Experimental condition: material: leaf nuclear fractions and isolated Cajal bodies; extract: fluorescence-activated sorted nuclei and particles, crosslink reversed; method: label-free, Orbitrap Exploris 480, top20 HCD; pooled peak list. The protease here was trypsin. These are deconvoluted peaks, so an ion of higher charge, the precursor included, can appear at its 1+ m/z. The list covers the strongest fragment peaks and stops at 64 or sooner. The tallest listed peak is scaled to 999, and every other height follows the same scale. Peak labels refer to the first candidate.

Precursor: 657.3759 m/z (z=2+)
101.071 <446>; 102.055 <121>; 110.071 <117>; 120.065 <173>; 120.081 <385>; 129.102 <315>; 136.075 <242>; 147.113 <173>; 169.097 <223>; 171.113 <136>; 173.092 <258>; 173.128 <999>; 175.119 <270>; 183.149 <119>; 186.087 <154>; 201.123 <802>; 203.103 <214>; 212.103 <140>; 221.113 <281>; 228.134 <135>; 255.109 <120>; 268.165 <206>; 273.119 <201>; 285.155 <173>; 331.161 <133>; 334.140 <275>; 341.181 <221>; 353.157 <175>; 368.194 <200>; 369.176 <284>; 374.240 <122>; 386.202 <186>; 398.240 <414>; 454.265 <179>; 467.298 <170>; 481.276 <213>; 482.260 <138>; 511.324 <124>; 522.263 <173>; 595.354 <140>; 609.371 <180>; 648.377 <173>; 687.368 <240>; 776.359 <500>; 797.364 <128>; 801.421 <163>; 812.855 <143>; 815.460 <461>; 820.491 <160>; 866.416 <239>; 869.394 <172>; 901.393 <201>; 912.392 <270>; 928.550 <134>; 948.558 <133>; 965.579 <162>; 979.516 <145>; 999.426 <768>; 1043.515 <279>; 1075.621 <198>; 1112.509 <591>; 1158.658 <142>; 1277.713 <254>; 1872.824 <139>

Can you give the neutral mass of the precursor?
The neutral mass is 1312.737 Da, from (m/z − 1.00728) × 2.

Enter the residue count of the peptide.
The peptide is 12 residues long.

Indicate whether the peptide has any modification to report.
No modifications to list.

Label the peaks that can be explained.
120.065: y1, 221.113: y2, 687.368: y6, 815.460: y7, 928.550: y8, 186.087: b2, 273.119: b3, 386.202: b4, 965.579: b9, 102.055: y1-H2O, 203.103: y2-H2O, 331.161: y3-H2O, 255.109: b3-H2O, 368.194: b4-H2O, 369.176: b4-NH3, 481.276: b5-H2O, 482.260: b5-NH3, 609.371: b6-H2O, 820.491: b8-NH3, 948.558: b9-NH3, 1075.621: b10-H2O, 101.071: a1, 467.298: int KPIQ

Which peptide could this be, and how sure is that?
QGSLIKPIQQTT, confident, 99%

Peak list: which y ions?
y1, y2, y6, y7 and y8.